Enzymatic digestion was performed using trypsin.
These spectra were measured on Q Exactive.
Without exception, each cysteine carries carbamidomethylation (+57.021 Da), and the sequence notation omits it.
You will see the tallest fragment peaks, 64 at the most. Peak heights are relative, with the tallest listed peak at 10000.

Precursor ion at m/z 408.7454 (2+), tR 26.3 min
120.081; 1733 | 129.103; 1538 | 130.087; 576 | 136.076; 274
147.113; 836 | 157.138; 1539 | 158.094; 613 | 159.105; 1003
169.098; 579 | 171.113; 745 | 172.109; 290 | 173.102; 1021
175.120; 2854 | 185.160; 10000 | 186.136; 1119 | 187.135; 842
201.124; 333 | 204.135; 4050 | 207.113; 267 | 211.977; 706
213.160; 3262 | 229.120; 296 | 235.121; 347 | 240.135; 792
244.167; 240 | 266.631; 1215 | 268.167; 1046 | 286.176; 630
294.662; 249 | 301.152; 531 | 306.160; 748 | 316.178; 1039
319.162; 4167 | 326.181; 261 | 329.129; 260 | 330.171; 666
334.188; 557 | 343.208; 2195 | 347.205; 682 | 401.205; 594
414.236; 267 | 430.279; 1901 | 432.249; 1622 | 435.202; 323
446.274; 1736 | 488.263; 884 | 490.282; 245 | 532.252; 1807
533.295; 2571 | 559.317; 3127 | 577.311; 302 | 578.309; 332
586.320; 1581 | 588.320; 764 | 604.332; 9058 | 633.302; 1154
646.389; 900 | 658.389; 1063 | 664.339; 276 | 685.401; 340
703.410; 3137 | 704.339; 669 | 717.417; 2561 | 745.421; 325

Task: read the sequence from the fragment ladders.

At charge 2+, a precursor m/z of 408.7454 gives a neutral mass of 815.476 Da.

y ladder as read from the C-terminus, with water plus a proton (19.018) as the base:
y1 147.113: +128.095 = K
y2 204.135: +57.022 = G
y3 319.162: +115.027 = tentatively D
y4 432.249: +113.087 = L/I
y5 533.295: +101.046 = T
y6 604.332: +71.037 = A
y7 717.417: +113.085 = L/I
Last y ion to MH+: 99.07 = V

The steps fix VLATL<115.027>GK, where a mass stands for residues that they leave open. Each L may be isoleucine.

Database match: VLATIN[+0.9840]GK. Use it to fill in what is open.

115.027 = N[+0.9840] (calculated 115.027)
Total: 815.475 Da calculated, 815.476 Da from the precursor.

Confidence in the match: 99%
Peak labels:
  604.332 y6
  319.162 y3
  204.135 y2
  213.160 b2
  533.295 y5
  717.417 y7
  432.249 y4
  586.320 y6-H2O
  129.103 y1-H2O
  268.167 int LAT-H2O
  147.113 y1
  286.176 int LAT
  401.205 int ATIN[+0.9840]
  130.087 y1-NH3
  301.152 y3-H2O
  414.236 y4-H2O